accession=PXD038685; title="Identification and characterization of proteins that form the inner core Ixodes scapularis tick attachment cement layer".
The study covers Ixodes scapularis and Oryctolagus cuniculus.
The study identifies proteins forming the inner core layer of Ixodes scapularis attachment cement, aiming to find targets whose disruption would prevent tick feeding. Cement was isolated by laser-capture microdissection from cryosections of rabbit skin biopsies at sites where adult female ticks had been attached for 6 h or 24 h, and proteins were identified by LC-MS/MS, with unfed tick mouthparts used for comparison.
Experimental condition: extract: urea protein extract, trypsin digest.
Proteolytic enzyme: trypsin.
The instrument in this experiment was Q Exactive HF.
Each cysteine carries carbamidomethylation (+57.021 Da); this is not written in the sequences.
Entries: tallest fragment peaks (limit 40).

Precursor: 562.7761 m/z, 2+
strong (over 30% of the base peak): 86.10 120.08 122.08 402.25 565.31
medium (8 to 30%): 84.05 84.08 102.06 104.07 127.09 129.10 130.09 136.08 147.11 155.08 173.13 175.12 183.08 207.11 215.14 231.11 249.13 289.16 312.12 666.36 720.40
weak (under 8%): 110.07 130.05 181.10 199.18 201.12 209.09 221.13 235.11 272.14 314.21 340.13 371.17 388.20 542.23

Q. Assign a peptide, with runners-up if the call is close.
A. [Gln->pyro-Glu]-QAEFTYINR
Confidence in the match: 99%

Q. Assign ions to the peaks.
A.
immonium F 120.08
y3 402.25
y4 565.31
immonium L/I 86.10
y2 289.16
y5 666.36
immonium Y 136.08
immonium E 102.06
y1 175.12
b2 183.08
b3 312.12
a2 155.08
a1 84.05
int(FT-H2O) 231.11
int(FT) 249.13
y2-NH3 272.14
b5-H2O 542.23
int(FT-CO) 221.13